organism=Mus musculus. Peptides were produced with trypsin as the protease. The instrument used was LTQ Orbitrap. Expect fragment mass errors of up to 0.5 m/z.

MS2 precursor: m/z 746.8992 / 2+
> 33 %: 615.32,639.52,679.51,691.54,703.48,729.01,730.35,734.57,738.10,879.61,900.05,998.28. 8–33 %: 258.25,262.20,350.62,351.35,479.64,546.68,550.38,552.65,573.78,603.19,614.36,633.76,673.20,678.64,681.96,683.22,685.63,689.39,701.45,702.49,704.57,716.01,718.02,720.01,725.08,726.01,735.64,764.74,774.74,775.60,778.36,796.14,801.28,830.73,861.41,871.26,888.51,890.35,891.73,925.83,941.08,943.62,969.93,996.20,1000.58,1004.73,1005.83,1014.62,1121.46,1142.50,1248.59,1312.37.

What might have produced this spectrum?
ELEELSLEAQGIR(+6)
Match confidence: confident

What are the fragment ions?
351.35: y3
550.38: y5
679.51: y6
879.61: y8
614.36: b5
701.45: b6
943.62: b8
1014.62: b9
738.10: precursor-H2O^2
702.49: b6 13C

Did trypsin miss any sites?
Count: 0.

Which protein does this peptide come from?
Eukaryotic translation initiation factor 5B (Eif5b, Q05D44), residues 61 to 73.

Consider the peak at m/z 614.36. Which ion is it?
That's b5 at m/z 614.36, in other words the first 5 residues (ELEEL), charge 1+.